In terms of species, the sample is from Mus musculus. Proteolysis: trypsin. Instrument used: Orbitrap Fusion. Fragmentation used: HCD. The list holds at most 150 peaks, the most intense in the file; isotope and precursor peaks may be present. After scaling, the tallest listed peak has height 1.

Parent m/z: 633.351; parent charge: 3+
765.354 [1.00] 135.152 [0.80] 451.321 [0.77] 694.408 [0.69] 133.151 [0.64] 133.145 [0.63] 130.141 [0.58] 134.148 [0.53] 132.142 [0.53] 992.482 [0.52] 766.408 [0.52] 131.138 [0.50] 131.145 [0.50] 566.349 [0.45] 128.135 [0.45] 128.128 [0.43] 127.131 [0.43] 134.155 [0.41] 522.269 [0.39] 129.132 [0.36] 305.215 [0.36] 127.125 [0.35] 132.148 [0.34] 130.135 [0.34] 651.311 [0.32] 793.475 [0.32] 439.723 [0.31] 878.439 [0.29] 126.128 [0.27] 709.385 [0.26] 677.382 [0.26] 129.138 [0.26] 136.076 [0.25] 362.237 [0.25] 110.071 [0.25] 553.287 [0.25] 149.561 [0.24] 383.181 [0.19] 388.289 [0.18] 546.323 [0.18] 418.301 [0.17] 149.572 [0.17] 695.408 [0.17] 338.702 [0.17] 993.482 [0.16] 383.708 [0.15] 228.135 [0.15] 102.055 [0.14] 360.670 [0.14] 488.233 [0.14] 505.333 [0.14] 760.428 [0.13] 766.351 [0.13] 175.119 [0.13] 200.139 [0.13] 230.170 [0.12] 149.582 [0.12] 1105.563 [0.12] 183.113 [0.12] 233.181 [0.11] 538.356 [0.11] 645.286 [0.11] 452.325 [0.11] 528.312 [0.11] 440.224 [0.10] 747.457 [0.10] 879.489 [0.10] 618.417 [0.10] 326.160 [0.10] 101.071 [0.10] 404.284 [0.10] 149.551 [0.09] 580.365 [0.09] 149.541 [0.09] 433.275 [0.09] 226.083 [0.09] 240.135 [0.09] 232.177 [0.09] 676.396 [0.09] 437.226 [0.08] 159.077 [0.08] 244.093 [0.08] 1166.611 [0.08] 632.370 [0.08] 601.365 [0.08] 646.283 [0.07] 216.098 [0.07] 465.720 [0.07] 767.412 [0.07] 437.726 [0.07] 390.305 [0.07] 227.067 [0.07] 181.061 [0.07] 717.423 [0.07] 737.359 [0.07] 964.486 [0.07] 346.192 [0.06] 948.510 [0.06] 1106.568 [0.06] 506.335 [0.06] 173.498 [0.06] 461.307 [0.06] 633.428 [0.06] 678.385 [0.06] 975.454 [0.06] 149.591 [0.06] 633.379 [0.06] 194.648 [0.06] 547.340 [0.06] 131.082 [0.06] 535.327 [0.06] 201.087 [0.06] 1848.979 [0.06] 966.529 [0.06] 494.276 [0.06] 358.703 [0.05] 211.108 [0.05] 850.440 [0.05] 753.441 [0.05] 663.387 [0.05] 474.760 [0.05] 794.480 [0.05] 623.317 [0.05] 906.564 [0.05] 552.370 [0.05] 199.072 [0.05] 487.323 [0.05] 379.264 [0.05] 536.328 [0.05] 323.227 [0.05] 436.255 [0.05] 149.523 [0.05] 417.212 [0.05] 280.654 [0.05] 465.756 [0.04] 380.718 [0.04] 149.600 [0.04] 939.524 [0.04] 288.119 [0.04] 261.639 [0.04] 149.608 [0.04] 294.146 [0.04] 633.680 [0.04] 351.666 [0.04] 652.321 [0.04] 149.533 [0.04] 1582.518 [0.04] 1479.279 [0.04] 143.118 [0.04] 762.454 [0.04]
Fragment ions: 451.321 is y1, 566.349 is y2, 694.408 is y3, 793.475 is y4, 906.564 is y5, 362.237 is b1, 522.269 is b2, 651.311 is b3, 765.354 is b4, 878.439 is b5, 992.482 is b6, 1105.563 is b7, 676.396 is y3-18, 677.382 is y3-17, 338.702 is y3-18^2, 975.454 is b6-17, 494.276 is a2, 623.317 is a3, 737.359 is a4, 850.440 is a5, 964.486 is a6, 101.071 is Q immonium, 102.055 is E immonium, 305.215 is intact tag, 126.128 is tag reporter, 127.125 is tag reporter, 127.131 is tag reporter, 128.128 is tag reporter, 128.135 is tag reporter, 129.132 is tag reporter, 129.138 is tag reporter, 130.135 is tag reporter, 130.141 is tag reporter, 131.138 is tag reporter, 131.145 is tag reporter, 132.142 is tag reporter, 132.148 is tag reporter, 133.145 is tag reporter, 133.151 is tag reporter, 134.148 is tag reporter, 134.155 is tag reporter, 135.152 is tag reporter, 452.325 is y1 13C, 678.385 is y3-17 13C, 695.408 is y3 13C, 766.351 is b4 13C, 794.480 is y4 13C, 993.482 is b6 13C, 1106.568 is b7 13C
Likeliest peptide: [+304.2071]-GC[+57.0215]ENLNLVQDK[+304.2071]
Match confidence: almost certain
Mods: a TMTpro tag on the N-terminus, carbamidomethylation on C2 and a TMTpro tag on K11
Theoretical neutral mass: 1897.0224 Da
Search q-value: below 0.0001
Source protein: FMR1-interacting protein NUFIP2 (Nufip2, Q5F2E7)
Position in protein: 234-244
Measured neutral mass: 1897.031 Da
Order not fixed by the main ion series: none